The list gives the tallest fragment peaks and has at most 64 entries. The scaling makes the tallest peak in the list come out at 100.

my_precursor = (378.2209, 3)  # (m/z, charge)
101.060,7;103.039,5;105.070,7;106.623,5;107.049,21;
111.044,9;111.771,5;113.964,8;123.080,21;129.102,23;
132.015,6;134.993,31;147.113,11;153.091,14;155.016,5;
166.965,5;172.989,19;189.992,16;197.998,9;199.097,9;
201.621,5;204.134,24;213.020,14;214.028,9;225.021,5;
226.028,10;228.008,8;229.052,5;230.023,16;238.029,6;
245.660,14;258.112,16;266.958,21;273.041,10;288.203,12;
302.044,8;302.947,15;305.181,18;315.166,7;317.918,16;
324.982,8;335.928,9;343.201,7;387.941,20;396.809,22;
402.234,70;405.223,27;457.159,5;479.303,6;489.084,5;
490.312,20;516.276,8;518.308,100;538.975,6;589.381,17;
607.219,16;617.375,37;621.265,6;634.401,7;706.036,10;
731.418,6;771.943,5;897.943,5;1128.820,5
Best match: TRFIVNPTGK [near certain]
Molecular formula: C51H85N15O14; Theoretical neutral mass: 1131.6400 Da; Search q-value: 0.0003; Protein: S-adenosylmethionine synthase (metK, P72871); Location: 248-257; Species: Synechocystis sp.; Neutral mass: 1131.641 Da
Explained peaks:
- y1-H2O+, 129.102
- y1+, 147.113
- y4++, 201.621
- y2+, 204.134
- y3+, 305.181
- y4+, 402.234
- b3+, 405.223
- a4+, 490.312
- y5+, 516.276
- b4+, 518.308
- a5+, 589.381
- b5+, 617.375
- b6+, 731.418

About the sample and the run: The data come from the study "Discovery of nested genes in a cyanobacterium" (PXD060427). The sample was taken from Synechocystis sp. PCC 6803. Enzymatic digestion was performed using trypsin. Analysis was carried out on Q Exactive HF. These are deconvoluted peaks, so an ion of higher charge, the precursor included, can appear at its 1+ m/z.